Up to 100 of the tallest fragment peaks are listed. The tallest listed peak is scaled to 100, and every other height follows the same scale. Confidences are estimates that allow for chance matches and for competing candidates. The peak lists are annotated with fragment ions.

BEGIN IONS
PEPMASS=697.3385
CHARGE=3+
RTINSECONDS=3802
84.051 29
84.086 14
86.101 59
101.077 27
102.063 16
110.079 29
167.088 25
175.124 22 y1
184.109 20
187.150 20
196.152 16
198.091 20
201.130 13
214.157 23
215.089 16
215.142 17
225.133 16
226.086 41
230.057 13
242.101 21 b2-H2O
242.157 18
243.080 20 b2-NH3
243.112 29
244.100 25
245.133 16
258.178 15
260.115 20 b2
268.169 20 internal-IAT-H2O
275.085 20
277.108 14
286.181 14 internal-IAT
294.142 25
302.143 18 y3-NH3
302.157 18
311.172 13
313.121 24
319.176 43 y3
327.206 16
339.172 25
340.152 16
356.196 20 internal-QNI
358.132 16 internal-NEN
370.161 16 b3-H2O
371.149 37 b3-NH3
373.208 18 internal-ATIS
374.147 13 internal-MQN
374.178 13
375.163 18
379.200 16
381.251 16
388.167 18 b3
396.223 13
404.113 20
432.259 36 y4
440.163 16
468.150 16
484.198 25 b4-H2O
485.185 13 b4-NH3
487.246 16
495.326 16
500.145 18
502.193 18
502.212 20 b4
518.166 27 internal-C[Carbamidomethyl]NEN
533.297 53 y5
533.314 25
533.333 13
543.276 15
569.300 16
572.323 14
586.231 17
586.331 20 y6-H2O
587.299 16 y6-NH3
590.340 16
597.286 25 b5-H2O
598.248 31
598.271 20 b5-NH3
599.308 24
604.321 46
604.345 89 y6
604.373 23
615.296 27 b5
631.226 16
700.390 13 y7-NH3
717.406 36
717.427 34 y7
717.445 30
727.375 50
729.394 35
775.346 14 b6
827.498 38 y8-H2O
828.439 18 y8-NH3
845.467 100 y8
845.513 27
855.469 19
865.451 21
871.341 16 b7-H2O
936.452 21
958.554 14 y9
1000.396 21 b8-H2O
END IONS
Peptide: QMQNIC[Carbamidomethyl]NENIQIATISGR
Assignment confidence: 99%
PTMs: carbamidomethylation on C6
Mass error: -5.2 ppm
Explained intensity: 41%
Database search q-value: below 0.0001
Protein's organism: Helicobacter pylori
Residues whose order the peaks leave open: Q1-M2, N7-N9, S16-G17

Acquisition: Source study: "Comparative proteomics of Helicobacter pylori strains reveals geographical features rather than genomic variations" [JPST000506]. Experimental condition: organism: Helicobacter pylori. Digestion of the proteins employed trypsin.